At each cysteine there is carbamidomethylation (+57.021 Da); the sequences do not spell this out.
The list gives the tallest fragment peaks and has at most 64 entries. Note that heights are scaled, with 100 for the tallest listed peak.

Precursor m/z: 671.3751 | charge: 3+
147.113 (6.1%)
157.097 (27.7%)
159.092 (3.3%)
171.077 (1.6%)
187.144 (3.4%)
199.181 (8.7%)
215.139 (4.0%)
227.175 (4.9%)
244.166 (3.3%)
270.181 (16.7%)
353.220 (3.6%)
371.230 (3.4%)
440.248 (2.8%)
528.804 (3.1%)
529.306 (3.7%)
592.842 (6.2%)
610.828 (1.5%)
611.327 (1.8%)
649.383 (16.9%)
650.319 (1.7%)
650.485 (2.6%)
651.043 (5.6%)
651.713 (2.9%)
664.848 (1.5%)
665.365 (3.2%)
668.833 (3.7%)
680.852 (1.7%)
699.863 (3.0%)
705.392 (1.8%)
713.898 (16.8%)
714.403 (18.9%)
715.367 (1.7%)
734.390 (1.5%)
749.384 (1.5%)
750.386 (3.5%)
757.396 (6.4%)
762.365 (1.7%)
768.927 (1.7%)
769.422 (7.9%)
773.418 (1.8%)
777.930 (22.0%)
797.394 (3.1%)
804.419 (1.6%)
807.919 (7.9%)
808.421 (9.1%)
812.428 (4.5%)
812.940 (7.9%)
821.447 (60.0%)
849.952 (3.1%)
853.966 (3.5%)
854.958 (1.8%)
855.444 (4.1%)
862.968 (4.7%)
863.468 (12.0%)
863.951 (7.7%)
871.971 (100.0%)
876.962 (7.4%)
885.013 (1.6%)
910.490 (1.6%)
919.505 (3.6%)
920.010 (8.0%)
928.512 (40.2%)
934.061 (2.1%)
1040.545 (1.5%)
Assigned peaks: 147.113: y1; 244.166: y2; 528.804: y8^2; 592.842: y9^2; 649.383: y10^2; 713.898: y11^2; 777.930: y12^2; 821.447: y13^2; 871.971: y14^2; 928.512: y15^2; 157.097: b1; 270.181: b2; 371.230: b3; 715.367: b6; 750.386: b12^2; 705.392: y11-17^2; 768.927: y12-18^2; 769.422: y12-17^2; 812.940: y13-17^2; 862.968: y14-18^2; 919.505: y15-18^2; 353.220: b3-18; 440.248: b4-18; 665.365: p-18^3; 187.144: internal LT-28; 215.139: internal LT; 529.306: y8^2 iso1; 714.403: y11^2 iso1
Proposed peptides:
1. [+43.0058]-LLTSQELQMQRQIRPK - 99%
Formula: C85H150N28O26S; Theoretical neutral mass: 2011.0997 Da; Precursor mass error: +1.9 ppm; Explained intensity: 74%; From protein: Probable helicase senataxin (SETX, Q7Z333)

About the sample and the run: Sampled organism(s): Homo sapiens. Recorded for this sample: strain: U2OS; treatment: hydroxyurea; time: 24 h; extract: His10-SUMO-2 conjugate purification (denaturing). Protein digestion was performed with trypsin. MS2 fragmentation method: HCD.